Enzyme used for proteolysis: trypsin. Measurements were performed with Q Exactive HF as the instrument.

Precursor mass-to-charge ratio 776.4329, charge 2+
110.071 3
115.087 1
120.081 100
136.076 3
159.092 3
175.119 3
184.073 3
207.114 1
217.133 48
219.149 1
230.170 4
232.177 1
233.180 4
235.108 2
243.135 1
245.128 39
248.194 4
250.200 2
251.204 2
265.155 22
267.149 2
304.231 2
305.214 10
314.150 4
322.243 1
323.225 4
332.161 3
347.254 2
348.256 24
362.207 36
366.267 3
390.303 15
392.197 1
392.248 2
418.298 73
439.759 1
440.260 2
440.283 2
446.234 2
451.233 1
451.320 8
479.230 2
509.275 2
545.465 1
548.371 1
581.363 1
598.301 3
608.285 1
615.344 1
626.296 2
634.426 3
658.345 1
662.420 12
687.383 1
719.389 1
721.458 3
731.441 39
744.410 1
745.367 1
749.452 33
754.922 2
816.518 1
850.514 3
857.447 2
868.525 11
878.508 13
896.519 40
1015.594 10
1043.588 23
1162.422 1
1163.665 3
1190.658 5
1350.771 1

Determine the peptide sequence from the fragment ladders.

For precursor m/z 776.4329 and charge 2+: neutral mass 1550.851 Da.

Series: y; read from: C-terminus; start: water plus a proton (19.018):
y2 265.155: +246.137 = a gap that could be F + V
y3 362.207: +97.052 = P
y4 509.275: +147.068 = F
From: last y ion; to: whole peptide (MH+); difference: 1042.58 = an unresolved gap

Reading the b ions from the N-terminus, with a proton (1.007) as the start:
b1 418.298: +417.291 = L/I with the terminal +304.21
b3 662.420: +244.122 = a gap that could be F + P, or L/I + M
b4 749.452: +87.032 = S
b5 896.519: +147.067 = F
b6 1043.588: +147.069 = F
b7 1190.658: +147.070 = F
Delta (MH+ - H2O - last b): 343.19 = an unresolved gap

Partial sequence: (+304.21)-L(244.122 Da)SFFFP(246.137 Da). L = Leu or Ile.

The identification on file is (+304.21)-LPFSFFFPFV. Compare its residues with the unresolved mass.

- PF: calculated 244.121, observed 244.122
- FV: calculated 246.137, observed 246.137
The whole peptide comes to 1550.850 Da, against 1550.851 measured.

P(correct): 0.99
Peaks accounted for: imm. F = 120.081, internal FS-CO = 207.114, internal PF-CO = 217.133, internal FS = 235.108, internal PF = 245.128, y2 = 265.155, tag ion = 305.214, internal PFS-H2O = 314.150, internal PFS = 332.161, y3 = 362.207, a1 = 390.303, internal FFP = 392.197, b1 = 418.298, internal PFSF = 479.230, y4 = 509.275, internal PFSFF = 626.296, a3 = 634.426, b3 = 662.420, a4 = 721.458, b4-H2O = 731.441, b4 = 749.452, a5 = 868.525, b5-H2O = 878.508, b5 = 896.519, a6 = 1015.594, b6 = 1043.588, b7 = 1190.658